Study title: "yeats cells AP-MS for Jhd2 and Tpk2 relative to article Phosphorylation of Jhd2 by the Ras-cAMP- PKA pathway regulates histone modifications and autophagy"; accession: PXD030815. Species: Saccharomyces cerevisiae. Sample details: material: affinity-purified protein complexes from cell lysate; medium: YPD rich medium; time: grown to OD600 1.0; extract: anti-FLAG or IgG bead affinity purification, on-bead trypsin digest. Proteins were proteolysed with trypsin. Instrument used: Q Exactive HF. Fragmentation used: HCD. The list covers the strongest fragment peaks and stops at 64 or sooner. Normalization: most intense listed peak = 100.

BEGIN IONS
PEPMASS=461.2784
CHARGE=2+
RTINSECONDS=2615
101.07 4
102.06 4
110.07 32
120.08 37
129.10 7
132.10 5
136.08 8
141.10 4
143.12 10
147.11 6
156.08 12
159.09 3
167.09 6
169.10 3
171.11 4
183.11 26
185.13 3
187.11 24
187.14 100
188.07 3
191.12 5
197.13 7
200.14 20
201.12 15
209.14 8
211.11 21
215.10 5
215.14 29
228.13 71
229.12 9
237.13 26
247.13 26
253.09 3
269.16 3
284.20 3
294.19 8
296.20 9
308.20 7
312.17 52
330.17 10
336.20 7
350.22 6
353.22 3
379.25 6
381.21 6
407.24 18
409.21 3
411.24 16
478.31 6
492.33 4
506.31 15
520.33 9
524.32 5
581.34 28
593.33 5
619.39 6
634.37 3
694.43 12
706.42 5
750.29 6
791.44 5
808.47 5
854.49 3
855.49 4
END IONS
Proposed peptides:
1) LNIGIVHVG, 99%
Chemical formula: C42H72N12O11 | Theoretical neutral mass: 920.5444 Da | Precursor mass error: -2.3 ppm | Matched intensity: 37% | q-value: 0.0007 | Source protein: ATP-dependent 6-phosphofructokinase subunit alpha (PFK1, P16861) | Organism: Saccharomyces cerevisiae | Peptide ends: one end was not made by the enzyme
Fragment annotation: 312.17 y(3), 411.24 y(4), 524.32 y(5), 581.34 y(6), 694.43 y(7), 808.47 y(8), 228.13 b(2), 791.44 y(8)-NH3, 211.11 b(2)-NH3, 381.21 b(4)-NH3, 200.14 a(2), 284.20 int. IGI, 336.20 int. VHV, 350.22 int. IVH, 407.24 int. GIVH, 110.07 immonium H